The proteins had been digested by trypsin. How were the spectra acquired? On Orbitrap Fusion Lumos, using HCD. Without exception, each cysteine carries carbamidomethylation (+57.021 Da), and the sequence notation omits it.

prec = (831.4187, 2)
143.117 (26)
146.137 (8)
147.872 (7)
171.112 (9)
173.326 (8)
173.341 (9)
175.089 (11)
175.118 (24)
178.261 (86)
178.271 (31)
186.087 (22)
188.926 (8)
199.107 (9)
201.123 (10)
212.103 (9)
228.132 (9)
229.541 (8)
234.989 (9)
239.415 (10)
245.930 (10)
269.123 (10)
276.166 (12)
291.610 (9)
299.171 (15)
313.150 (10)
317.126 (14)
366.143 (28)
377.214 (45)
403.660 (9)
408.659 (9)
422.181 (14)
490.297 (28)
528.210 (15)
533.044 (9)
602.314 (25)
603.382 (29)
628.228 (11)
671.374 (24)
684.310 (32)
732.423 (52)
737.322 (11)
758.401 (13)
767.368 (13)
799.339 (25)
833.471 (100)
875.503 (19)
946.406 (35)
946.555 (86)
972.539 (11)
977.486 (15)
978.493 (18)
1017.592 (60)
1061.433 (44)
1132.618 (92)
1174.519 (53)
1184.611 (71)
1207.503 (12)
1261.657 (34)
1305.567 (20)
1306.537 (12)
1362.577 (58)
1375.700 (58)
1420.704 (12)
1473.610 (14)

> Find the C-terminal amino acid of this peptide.
That is arginine (R).

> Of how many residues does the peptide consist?
16 residues.

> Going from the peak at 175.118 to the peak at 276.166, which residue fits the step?
They sit 101.048 apart, and that matches threonine (T) (residue mass 101.048).

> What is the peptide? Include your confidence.
1) GAGTNEDALTEILTTR (0.99)

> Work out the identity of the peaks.
y(1) at 175.118, b(3) at 186.087, b(4)-H2O at 269.123, y(2) at 276.166, y(3) at 377.214, y(4) at 490.297, y(5) at 603.382, y(6) at 732.423, y(7) at 833.471, y(8) at 946.555, y(9) at 1017.592, y(10) at 1132.618, y(11) at 1261.657, y(12) at 1375.700
Another precursor seems to contribute: AMYLPDTLSPADQLK, 2+, precursor 831.92. Ions: y(6) at 671.374, y(7) at 758.401, y(9) at 972.539, y(11) at 1184.611